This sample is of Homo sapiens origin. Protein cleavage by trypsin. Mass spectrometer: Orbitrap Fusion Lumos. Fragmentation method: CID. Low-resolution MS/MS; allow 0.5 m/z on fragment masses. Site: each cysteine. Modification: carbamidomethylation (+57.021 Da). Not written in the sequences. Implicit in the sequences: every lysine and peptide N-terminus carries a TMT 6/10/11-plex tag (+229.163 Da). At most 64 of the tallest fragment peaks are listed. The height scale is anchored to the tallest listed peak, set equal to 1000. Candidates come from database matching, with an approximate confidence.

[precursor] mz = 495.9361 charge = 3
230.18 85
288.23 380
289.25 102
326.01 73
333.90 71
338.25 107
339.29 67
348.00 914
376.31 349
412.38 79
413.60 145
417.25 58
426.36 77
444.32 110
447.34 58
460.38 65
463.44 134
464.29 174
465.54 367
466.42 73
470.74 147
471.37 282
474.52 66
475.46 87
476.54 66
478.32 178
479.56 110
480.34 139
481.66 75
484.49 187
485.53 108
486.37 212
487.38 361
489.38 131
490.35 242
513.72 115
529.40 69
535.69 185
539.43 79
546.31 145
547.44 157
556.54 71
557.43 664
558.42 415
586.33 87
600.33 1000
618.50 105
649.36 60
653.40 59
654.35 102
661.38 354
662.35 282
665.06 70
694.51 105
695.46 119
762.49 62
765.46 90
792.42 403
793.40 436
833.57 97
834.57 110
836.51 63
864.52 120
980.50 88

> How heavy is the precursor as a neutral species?
1484.786 Da, the result of (m/z minus 1.00728) times 3.

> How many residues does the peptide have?
Peptide length = 10 residues.

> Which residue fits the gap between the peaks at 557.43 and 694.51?
Delta = 137.08; match: histidine (H) (residue mass 137.06).

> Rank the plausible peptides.
LTIHMDEELR 0.99

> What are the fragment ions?
y2+ 288.23 | y3+ 417.25 | y4+ 546.31 | y5+ 661.38 | y6+ 792.42 | y7++ 465.54 | b2+ 444.32 | b3+ 557.43 | b4+ 694.51 | b4++ 348.00 | b5++ 413.60 | b6++ 470.74 | b2-H2O+ 426.36 | b3-H2O+ 539.43 | a3+ 529.40